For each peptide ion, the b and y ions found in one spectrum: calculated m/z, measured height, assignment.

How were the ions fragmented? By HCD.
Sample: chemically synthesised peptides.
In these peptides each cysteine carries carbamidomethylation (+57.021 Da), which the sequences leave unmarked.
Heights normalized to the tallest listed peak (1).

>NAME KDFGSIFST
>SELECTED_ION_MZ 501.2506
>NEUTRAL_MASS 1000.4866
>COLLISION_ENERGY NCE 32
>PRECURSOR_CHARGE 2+
(120.066 0.83) [y_1+]
(207.098 0.69) [y_2+]
(244.129 0.21) [b_2+]
(354.166 0.04) [y_3+]
(391.198 0.27) [b_3+]
(441.721 0.02) [b_8++]
(448.219 0.06) [b_4+]
(535.251 0.28) [b_5+]
(648.335 1.00) [b_6+]
(795.404 0.45) [b_7+]
(882.436 0.10) [b_8+]
$$$$

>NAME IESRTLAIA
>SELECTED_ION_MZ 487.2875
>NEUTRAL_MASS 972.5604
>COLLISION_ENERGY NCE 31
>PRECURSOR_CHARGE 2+
(203.139 0.10) [y_2+]
(243.134 0.04) [b_2+]
(294.161 0.01) [b_5++]
(350.703 0.03) [b_6++]
(386.222 0.02) [b_7++]
(486.267 0.02) [b_4+]
(587.315 0.04) [b_5+]
(700.399 0.11) [b_6+]
(731.441 0.17) [y_7+]
(771.436 1.00) [b_7+]
(860.484 0.11) [y_8+]
(884.520 0.07) [b_8+]
$$$$

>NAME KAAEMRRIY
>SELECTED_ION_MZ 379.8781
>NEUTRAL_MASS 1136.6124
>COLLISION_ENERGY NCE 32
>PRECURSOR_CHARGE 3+
(182.081 0.05) [y_1+]
(200.139 0.01) [b_2+]
(271.176 0.01) [b_3+]
(295.165 0.01) [y_2+]
(304.187 0.01) [y_4++]
(344.184 0.02) [b_6++]
(369.708 0.21) [y_5++]
(400.219 0.01) [b_4+]
(434.229 0.02) [y_6++]
(451.266 0.03) [y_3+]
(469.747 0.17) [y_7++]
(505.266 1.00) [y_8++]
(607.367 0.01) [y_4+]
(687.361 0.02) [b_6+]
$$$$

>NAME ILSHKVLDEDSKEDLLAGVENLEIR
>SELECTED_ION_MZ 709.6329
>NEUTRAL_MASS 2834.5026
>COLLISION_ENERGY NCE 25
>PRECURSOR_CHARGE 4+
(175.119 0.17) [y_1+]
(227.175 0.16) [b_2+]
(288.203 0.21) [y_2+]
(387.211 0.11) [y_6++]
(417.246 0.35) [y_3+]
(436.745 0.11) [y_7++]
(453.774 0.05) [b_8++]
(465.256 0.07) [y_8++]
(500.775 0.10) [y_9++]
(530.330 0.19) [y_4+]
(574.968 0.09) [b_15+++]
(612.663 0.19) [b_16+++]
(636.342 0.30) [b_17+++]
(644.373 0.65) [y_5+]
(655.349 0.46) [b_18+++]
(688.372 0.24) [b_19+++]
(731.386 0.16) [b_20+++]
(747.894 0.06) [b_13++]
(769.401 0.07) [b_21+++]
(773.415 1.00) [y_6+]
(805.407 0.15) [b_14++]
(807.095 0.05) [b_22+++]
(841.441 0.10) [y_22+++]
(861.949 0.35) [b_15++]
(870.452 0.22) [y_23+++]
(872.484 0.13) [y_7+]
(918.491 0.48) [b_16++]
(929.505 0.44) [y_8+]
(954.010 0.39) [b_17++]
(982.520 0.90) [b_18++]
(1000.542 0.27) [y_9+]
(1032.055 0.17) [b_19++]
(1096.576 0.10) [b_20++]
(1153.597 0.06) [b_21++]
$$$$

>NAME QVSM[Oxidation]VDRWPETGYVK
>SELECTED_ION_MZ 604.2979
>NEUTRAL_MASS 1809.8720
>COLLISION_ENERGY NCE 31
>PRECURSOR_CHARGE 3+
(147.113 0.74) [y_1+]
(228.134 0.18) [b_2+]
(246.181 0.23) [y_2+]
(315.166 0.07) [b_3+]
(397.208 0.20) [y_7++]
(466.266 0.08) [y_4+]
(561.270 0.21) [b_5+]
(567.314 0.29) [y_5+]
(568.298 0.28) [y_9++]
(625.812 0.51) [y_10++]
(675.346 0.79) [y_11++]
(696.356 0.13) [y_6+]
(748.864 0.20) [y_12++]
(792.380 1.00) [y_13++]
(841.914 0.11) [y_14++]
(979.488 0.09) [y_8+]
$$$$